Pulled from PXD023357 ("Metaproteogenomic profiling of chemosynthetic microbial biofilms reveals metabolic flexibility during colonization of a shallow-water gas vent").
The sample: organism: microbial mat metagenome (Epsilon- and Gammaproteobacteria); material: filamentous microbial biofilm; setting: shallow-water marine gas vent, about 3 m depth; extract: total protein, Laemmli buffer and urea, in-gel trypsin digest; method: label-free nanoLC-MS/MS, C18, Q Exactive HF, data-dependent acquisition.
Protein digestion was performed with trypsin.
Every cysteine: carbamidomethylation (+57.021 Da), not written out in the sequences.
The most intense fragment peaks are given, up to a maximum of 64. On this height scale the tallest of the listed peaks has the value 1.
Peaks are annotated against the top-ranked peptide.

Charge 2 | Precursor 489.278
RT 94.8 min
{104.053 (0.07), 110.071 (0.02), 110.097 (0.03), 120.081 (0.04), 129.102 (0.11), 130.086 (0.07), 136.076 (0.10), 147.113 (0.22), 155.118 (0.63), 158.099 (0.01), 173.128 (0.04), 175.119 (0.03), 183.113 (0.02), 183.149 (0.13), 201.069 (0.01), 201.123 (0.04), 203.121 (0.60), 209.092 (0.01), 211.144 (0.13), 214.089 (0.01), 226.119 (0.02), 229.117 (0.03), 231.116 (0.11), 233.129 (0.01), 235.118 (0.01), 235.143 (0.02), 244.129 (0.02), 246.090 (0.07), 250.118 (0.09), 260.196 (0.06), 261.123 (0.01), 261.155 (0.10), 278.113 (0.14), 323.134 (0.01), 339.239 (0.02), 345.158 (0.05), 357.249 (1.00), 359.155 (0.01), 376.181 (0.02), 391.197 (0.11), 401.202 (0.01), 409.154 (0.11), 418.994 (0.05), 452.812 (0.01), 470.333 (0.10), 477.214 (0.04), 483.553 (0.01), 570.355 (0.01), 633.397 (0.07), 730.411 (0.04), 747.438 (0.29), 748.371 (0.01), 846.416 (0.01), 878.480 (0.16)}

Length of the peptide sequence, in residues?
Peptide length = 8 residues.

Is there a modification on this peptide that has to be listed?
No, there is none to report.

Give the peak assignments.
147.113 -> y(1) +K, 260.196 -> y(2) +I, 357.249 -> y(3) +P, 470.333 -> y(4) +I, 633.397 -> y(5) +Y, 747.438 -> y(6) +N, 878.480 -> y(7) +M, 231.116 -> b(2) +VM, 345.158 -> b(3) +N, 129.102 -> y(1)-H2O, 130.086 -> y(1)-NH3, 339.239 -> y(3)-H2O, 730.411 -> y(6)-NH3, 203.121 -> a(2), 183.149 -> int. IP-CO, 211.144 -> int. IP, 246.090 -> int. MN, 250.118 -> int. NY-CO, 278.113 -> int. NY, 391.197 -> int. NYI, 409.154 -> int. MNY, 104.053 -> immonium M, 136.076 -> immonium Y

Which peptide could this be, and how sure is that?
VMNYIPIK [very strong, 99%]

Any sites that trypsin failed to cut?
The peptide contains none.

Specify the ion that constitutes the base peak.
Peak m/z 357.249 -> y(3): the last 3 residues (PIK), charge 1+.

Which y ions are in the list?
y1, y2, y3, y4, y5, y6 and y7.

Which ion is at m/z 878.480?
Identity of m/z 878.480: y(7) - the last 7 residues (MNYIPIK), charge 1+.